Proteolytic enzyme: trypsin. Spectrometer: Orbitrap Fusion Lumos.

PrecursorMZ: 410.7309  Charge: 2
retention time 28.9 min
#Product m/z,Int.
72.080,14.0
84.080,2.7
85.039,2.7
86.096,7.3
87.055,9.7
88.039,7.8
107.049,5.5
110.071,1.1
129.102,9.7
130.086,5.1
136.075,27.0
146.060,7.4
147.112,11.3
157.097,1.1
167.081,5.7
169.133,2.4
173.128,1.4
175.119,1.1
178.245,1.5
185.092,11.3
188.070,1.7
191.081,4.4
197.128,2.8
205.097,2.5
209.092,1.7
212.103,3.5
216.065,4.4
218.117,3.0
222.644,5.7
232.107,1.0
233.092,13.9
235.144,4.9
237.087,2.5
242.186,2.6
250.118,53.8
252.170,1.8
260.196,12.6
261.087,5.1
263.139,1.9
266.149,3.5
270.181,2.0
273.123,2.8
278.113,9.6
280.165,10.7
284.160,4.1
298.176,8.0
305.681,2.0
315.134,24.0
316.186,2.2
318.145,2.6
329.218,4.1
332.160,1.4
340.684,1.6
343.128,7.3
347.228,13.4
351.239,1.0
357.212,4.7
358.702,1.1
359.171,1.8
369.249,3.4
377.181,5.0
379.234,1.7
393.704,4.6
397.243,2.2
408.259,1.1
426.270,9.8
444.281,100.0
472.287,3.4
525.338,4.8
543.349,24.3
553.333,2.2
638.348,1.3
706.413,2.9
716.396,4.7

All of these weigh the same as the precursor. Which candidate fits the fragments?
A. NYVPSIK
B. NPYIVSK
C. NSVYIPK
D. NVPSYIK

A

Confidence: 99%
Fragment assignments:
- y4, 444.281
- a2, 250.118
- immonium Y, 136.075
- y5, 543.349
- immonium V, 72.080
- y3, 347.228
- y2, 260.196
- int(PS), 185.092
- y1, 147.112
- int(PSI-H2O), 280.165
- y4-H2O, 426.270
- a1, 87.055
- y1-H2O, 129.102
- b2, 278.113
- int(PSI), 298.176
- immonium L/I, 86.096
- int(PS-H2O), 167.081
- y4++, 222.644
- b2-NH3, 261.087
- y1-NH3, 130.086
- b3, 377.181
- int(YV-CO), 235.144
- y5-H2O, 525.338
- int(VPS), 284.160
- y3-H2O, 329.218
- int(VPS-H2O), 266.149
- y6, 706.413
- int(VP), 197.128
- immonium K-NH3, 84.080
- y2-H2O, 242.186
- int(VP-CO), 169.133
- int(VPSI), 397.243
- int(YV), 263.139
- b3-H2O, 359.171
- int(PS-CO), 157.097